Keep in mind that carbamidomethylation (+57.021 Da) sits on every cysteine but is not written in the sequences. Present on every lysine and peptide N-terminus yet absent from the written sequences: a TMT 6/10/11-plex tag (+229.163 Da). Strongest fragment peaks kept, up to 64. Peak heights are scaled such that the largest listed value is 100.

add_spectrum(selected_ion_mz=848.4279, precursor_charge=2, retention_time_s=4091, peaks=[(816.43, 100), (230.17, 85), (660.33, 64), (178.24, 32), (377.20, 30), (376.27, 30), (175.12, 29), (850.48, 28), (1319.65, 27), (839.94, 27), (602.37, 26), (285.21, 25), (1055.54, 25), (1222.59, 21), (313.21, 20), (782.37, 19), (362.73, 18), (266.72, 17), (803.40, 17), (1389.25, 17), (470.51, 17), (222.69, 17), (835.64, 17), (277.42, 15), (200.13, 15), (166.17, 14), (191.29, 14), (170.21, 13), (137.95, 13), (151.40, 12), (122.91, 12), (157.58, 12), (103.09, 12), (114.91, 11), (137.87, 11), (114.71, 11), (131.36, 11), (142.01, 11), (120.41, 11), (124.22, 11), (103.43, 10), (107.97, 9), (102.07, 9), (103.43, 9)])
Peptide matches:
1. M[+15.9949]PPCDFTPEK | 99%
Modified residues: oxidation on M1
Calculated monoisotopic mass: 1694.8414 Da
Mass error: -0.1 ppm
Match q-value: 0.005
Protein's organism: Felis catus
Measured neutral mass: 1694.841 Da
Order not fixed by the main ion series: P3-D5, F6-T7, P8-E9
Fragment ions:
230.17: whole tag
376.27: y1+
377.20: b1+
602.37: y3+
660.33: y9++
782.37: b5-CH4SO+
816.43: precursor-CH4SO++
850.48: y5+
1222.59: y8+
1319.65: y9+

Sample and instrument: Organism of origin: Felis catus. The study profiles metabolic reprogramming in the kidneys of domestic cats with spontaneous chronic kidney disease, comparing healthy controls, early-stage (IRIS 1/2) and late-stage (IRIS 3/4) CKD. Renal cortex and medulla proteomes were measured with TMT 6-plex multiplexing, with pooled reference channels in every set, alongside serum metabolomics and tissue RNA-seq. Experimental condition: material: kidney cortex. Proteins were digested with trypsin. Run on Orbitrap Fusion Lumos.